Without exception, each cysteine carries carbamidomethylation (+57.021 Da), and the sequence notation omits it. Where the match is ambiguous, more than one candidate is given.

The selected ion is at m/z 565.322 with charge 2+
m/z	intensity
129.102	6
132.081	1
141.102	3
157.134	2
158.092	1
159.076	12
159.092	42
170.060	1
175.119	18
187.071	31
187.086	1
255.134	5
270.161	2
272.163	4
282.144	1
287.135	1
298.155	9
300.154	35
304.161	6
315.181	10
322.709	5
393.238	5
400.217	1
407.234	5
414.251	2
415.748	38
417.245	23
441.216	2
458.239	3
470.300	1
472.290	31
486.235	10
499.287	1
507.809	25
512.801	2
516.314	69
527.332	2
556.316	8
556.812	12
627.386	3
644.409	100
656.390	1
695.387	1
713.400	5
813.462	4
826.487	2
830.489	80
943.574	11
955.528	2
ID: DALWKVLER
Probability: 99%
Lower-ranked matches: none close
Backbone bonds with an ion: 8 of 8
Measured neutral mass: 1128.629 Da
Residues the ladder does not order: none
Peak annotations: 158.09 y1-17, 159.08 a2, 159.09 immonium W, 175.12 y1, 187.07 b2, 272.16 a3, 282.14 b3-18, 287.14 y2-17, 300.15 b3, 304.16 y2, 315.18 internal WK, 322.71 y5(2+), 400.22 y3-17, 407.23 y6-17(2+), 414.25 internal WKV, 415.75 y6(2+), 417.25 y3, 458.24 a4, 470.30 internal KVLE, 472.29 y7(2+), 486.24 b4, 499.29 y4-17, 507.81 y8(2+), 516.31 y4, 527.33 internal LWKV, 556.32 p-18(2+), 556.81 p-17(2+), 627.39 y5-17, 644.41 y5, 695.39 b6-18, 713.40 b6, 813.46 y6-17, 826.49 b7, 830.49 y6, 943.57 y7, 955.53 b8

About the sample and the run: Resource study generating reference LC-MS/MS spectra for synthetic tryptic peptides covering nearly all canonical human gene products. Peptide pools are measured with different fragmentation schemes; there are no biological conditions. Fragmentation technique: HCD. The peptides are synthetic standards.